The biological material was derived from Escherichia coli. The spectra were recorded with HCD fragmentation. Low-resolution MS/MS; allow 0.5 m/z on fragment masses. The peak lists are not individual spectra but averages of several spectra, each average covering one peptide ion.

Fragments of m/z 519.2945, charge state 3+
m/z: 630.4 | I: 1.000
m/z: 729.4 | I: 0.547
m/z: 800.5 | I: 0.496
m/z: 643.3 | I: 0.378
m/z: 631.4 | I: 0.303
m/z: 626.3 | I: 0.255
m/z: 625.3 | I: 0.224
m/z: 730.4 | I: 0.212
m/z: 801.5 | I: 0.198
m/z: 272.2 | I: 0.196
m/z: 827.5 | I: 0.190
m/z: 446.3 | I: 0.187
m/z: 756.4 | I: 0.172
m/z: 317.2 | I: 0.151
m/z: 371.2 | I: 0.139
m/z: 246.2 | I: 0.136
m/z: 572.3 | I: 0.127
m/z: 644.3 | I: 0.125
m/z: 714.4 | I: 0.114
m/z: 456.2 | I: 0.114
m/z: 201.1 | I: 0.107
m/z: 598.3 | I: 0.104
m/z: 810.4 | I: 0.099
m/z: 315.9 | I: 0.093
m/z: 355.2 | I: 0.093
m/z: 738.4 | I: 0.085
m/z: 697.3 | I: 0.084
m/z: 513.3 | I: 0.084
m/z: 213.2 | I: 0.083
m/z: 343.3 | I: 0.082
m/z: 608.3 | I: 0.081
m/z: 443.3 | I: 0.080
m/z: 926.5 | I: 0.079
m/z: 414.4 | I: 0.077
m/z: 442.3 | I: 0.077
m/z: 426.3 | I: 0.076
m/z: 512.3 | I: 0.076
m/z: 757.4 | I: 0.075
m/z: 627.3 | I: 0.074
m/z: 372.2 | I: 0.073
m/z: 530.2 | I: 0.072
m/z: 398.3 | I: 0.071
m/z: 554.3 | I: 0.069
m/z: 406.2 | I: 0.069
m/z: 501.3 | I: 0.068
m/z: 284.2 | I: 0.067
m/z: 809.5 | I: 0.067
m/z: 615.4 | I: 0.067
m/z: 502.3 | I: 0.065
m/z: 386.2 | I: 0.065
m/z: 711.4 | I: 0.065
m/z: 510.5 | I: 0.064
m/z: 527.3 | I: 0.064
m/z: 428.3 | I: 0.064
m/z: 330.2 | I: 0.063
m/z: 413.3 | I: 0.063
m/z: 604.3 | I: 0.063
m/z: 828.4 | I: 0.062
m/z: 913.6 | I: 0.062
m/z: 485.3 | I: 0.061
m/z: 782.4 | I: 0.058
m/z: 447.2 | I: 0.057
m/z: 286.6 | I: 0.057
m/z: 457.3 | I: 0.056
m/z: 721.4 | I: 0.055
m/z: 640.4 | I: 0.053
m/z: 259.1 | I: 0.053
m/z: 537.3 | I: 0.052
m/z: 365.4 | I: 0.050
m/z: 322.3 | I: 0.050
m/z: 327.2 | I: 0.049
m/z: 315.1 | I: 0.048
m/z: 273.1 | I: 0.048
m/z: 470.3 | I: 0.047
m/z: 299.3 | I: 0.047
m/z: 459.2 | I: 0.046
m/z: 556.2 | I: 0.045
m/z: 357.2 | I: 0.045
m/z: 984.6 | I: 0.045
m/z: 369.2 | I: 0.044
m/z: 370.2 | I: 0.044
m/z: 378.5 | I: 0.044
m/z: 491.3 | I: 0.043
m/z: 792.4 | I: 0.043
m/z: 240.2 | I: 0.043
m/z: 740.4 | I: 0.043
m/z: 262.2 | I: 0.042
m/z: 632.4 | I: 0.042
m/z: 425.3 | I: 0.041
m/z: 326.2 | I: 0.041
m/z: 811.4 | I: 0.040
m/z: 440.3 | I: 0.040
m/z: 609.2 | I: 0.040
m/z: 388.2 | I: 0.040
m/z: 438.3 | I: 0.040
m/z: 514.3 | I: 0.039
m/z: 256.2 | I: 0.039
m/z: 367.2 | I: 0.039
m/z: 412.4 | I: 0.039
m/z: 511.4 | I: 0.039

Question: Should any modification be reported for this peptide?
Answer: Negative.

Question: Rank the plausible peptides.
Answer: LGSNAEALAVIAEAVK (0.99)

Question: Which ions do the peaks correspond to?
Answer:
| m/z | ion |
|---|---|
| 630.4 | y6 |
| 729.4 | y7 |
| 800.5 | y8 |
| 643.3 | b7 |
| 631.4 | y6 iso1 |
| 626.3 | b7-NH3 |
| 625.3 | b7-H2O |
| 730.4 | y7 iso1 |
| 801.5 | y8 iso1 |
| 827.5 | b9 |
| 446.3 | y4 |
| 756.4 | b8 |
| 317.2 | y3 |
| 246.2 | y2 |
| 572.3 | b6 |
| 644.3 | b7 iso1 |
| 810.4 | b9-NH3 |
| 315.9 | y6^2 |
| 355.2 | b4-NH3 |
| 738.4 | b8-H2O |
| 513.3 | parent-H2O^3 |
| 443.3 | b5 |
| 926.5 | b10 |
| 426.3 | b5-NH3 |
| 757.4 | b8 iso1 |
| 627.3 | b7-NH3 iso1 |
| 554.3 | b6-H2O |
| 828.4 | b9 iso1 |
| 913.6 | y9 |
| 447.2 | y4 iso1 |
| 299.3 | y3-H2O |
| 984.6 | y10 |
| 240.2 | b3-H2O |
| 425.3 | b5-H2O |
| 811.4 | b9-NH3 iso1 |

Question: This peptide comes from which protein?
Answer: Enolase (eno, P0A6P9), residues 216 to 231.

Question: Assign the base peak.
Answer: m/z 630.4 is identified as y6, representing the last 6 residues (IAEAVK), charge 1+.

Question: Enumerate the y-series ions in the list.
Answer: y2, y3, y4, y6, y7, y8, y9 and y10.